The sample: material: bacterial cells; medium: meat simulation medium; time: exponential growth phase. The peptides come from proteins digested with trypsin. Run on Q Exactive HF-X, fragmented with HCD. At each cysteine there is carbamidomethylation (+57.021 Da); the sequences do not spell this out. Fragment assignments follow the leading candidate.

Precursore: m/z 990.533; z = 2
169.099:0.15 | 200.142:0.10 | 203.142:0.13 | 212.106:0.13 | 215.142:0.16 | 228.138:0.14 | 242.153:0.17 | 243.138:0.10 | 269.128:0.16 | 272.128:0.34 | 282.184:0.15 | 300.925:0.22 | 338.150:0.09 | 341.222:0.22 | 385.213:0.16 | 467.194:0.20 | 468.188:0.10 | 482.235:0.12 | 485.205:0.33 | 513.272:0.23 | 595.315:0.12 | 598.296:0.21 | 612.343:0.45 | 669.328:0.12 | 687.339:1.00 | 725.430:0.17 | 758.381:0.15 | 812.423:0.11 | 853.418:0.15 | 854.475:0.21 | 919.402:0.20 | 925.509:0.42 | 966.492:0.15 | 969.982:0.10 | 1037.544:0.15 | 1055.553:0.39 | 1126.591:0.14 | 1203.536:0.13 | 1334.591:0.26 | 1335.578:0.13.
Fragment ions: y2 +IA at 203.14, y7 at 687.34, y8 +A at 758.38, y11 +PIS at 1055.55, y12 +A at 1126.59, b3 +DGV at 272.13, b4 +L at 385.21, b5 +Q at 513.27, b6 +V at 612.34, b7 +I at 725.43, b8 +E at 854.48, b9 +A at 925.51, y7-H2O at 669.33, y11-H2O at 1037.54, b6-NH3 at 595.32, internal AP at 169.10, internal QV-CO at 200.14, internal PN at 212.11, internal IE-CO at 215.14, internal QV at 228.14, internal LQ at 242.15, internal IE at 243.14, internal PNG at 269.13, internal API at 282.18, internal VLQ at 341.22, internal PNGSE at 485.21
Peptide candidates:
#1 DGVLQVIEAPISAPNGSEIA (near certain, 99%)
Bond coverage: 10 of 19; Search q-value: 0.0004; Species: Carnobacterium maltaromaticum; Order not fixed by the main ion series: D1-V3, P10-S12, P14-E18, I19-A20